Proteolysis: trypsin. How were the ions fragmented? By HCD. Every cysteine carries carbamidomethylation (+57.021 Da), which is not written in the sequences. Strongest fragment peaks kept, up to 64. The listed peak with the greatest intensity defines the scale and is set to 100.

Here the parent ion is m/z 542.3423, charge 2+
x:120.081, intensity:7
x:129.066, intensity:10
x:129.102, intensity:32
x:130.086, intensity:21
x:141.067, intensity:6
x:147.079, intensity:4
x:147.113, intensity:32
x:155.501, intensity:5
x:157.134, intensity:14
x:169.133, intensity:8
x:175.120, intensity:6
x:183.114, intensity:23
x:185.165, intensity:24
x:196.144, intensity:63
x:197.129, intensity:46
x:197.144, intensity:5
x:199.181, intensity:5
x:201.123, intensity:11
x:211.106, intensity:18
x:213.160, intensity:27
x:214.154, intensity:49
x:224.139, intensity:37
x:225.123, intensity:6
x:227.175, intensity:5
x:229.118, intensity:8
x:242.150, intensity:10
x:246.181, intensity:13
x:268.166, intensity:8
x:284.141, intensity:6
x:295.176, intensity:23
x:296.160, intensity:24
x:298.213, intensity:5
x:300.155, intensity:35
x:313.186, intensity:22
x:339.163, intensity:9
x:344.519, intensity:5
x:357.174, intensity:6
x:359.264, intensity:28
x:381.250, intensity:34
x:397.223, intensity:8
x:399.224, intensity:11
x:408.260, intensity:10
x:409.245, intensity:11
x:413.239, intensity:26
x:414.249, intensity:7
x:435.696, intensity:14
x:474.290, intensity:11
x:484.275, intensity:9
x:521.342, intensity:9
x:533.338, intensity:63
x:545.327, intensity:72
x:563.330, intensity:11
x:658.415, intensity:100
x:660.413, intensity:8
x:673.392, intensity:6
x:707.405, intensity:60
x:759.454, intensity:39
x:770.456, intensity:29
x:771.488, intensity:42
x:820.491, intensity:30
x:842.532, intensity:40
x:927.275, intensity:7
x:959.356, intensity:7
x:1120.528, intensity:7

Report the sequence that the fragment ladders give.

The neutral mass of the precursor (m/z 542.3423, 2+) is 1082.670 Da.

y series, C-terminal end first, starting from the mass of water plus a proton (19.018):
y1 147.113: +128.095 = K
y2 246.181: +99.068 = V
y3 359.264: +113.083 = L/I
y4 474.290: +115.026 = D
y5 545.327: +71.037 = A
y6 658.415: +113.088 = L/I
y7 771.488: +113.073 = L/I
y8 842.532: +71.044 = A
What remains between the final y ion and the whole peptide (MH+)? 241.15 = possibly L/I + Q

b series, N-terminal end first, starting from the mass of a proton (1.007):
b2 242.150: +241.143 = possibly L/I + Q
b3 313.186: +71.036 = A

Putting the steps together: {241.143}ALLADLVK. This is not a full sequence. I and L are not distinguished.

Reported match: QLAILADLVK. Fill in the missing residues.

The gap of 241.143 is QL, calculated 241.143.
The whole peptide comes to 1082.670 Da, against 1082.670 measured.

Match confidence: 99%
Peak identities: {"y6": 658.415, "y5": 545.327, "p-H2O^2+": 533.338, "b7-H2O": 707.405, "a2": 214.154, "y7": 771.488, "y8": 842.532, "b2-H2O": 224.139, "LAD internal": 300.155, "y1": 147.113, "y1-H2O": 129.102, "b8-H2O": 820.491, "y3": 359.264, "LV internal": 213.160, "ILAD internal": 413.239, "b3-NH3": 296.160, "LV-CO internal": 185.165, "b3-H2O": 295.176, "b3": 313.186, "y1-NH3": 130.086, "y2": 246.181, "DL-CO internal": 201.123, "y4": 474.290, "ADLV internal": 399.224, "b4-NH3": 409.245, "b4-H2O": 408.260, "b2": 242.150, "b5-H2O": 521.342, "DL internal": 229.118, "b2-NH3": 225.123, "LAI internal": 298.213, "IL internal": 227.175, "IL-CO internal": 199.181}